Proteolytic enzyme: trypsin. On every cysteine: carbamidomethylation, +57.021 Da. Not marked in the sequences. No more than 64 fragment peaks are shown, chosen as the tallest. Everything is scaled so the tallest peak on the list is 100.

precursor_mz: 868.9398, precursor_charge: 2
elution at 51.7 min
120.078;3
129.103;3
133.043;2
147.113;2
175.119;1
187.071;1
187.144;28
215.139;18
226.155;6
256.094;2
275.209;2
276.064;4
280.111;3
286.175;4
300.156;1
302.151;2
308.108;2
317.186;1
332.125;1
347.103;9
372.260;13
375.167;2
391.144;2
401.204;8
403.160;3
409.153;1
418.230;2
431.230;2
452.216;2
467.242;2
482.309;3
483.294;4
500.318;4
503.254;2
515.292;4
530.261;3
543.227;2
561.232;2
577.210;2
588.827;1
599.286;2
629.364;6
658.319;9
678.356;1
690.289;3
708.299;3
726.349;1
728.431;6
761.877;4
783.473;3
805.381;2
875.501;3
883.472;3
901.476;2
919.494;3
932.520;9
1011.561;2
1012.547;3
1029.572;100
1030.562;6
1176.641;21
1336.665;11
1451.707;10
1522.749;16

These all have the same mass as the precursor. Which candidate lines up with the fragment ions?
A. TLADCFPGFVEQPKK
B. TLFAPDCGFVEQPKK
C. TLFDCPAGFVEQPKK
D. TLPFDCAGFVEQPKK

A, i.e. TLADCFPGFVEQPKK.

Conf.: firm, 99%
What each peak is: 120.078 = immonium F, 129.103 = y1-18, 133.043 = immonium C(cam), 147.113 = y1, 187.071 = int. AD, 187.144 = a2, 215.139 = b2, 226.155 = int. PK, 275.209 = y2, 276.064 = int. DC, 280.111 = int. CF-28, 286.175 = b3, 300.156 = int. LAD, 302.151 = int. FPG, 308.108 = int. CF, 347.103 = int. ADC, 372.260 = y3, 401.204 = b4, 482.309 = y4-18, 483.294 = y4-17, 500.318 = y4, 515.292 = y9^2, 530.261 = int. PGFVE, 543.227 = b5-18, 561.232 = b5, 588.827 = y10^2, 629.364 = y5, 658.319 = int. PGFVEQ, 690.289 = b6-18, 708.299 = b6, 726.349 = y12^2, 728.431 = y6, 761.877 = y13^2, 875.501 = y7, 932.520 = y8, 1011.561 = y9-18, 1012.547 = y9-17, 1029.572 = y9, 1176.641 = y10, 1336.665 = y11, 1451.707 = y12, 1522.749 = y13